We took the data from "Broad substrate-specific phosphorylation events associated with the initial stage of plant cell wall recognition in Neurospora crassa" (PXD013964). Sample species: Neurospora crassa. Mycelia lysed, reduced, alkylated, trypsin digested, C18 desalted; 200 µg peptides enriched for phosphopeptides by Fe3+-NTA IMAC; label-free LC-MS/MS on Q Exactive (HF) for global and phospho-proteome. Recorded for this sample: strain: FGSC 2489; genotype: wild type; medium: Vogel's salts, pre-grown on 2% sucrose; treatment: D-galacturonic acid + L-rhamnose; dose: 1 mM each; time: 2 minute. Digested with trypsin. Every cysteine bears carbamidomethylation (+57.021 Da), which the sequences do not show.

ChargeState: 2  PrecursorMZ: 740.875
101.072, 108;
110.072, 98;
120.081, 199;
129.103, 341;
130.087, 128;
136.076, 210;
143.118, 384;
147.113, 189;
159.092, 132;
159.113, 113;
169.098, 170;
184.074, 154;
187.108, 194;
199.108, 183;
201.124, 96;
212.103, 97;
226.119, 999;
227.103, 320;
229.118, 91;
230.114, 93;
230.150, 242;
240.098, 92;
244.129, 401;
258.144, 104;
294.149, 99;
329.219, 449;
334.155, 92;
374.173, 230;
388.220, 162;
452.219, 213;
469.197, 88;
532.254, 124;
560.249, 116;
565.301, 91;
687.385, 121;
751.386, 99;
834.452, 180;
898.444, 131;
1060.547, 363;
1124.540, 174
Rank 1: VSGIPEFWLSAM[Oxidation]K, probability 99%
Explained intensity: 75%
Backbone bonds with an ion: 9 of 12
Order not fixed by the main ion series: V1-S2, P5-E6, S10-A11
Fragment annotation:
* 147.113 = y1
* 294.149 = y2
* 452.219 = y4
* 565.301 = y5
* 751.386 = y6
* 898.444 = y7
* 1124.540 = y9
* 187.108 = b2
* 244.129 = b3
* 129.103 = y1-H2O
* 130.087 = y1-NH3
* 230.150 = y2-CH4SO
* 388.220 = y4-CH4SO
* 687.385 = y6-CH4SO
* 834.452 = y7-CH4SO
* 1060.547 = y9-CH4SO
* 169.098 = b2-H2O
* 226.119 = b3-H2O
* 159.113 = a2
* 199.108 = internal PE-CO
* 201.124 = internal LS
* 227.103 = internal PE
* 258.144 = internal SGI
* 334.155 = internal FW
* 374.173 = internal PEF
* 560.249 = internal PEFW
* 120.081 = immonium F
* 159.092 = immonium W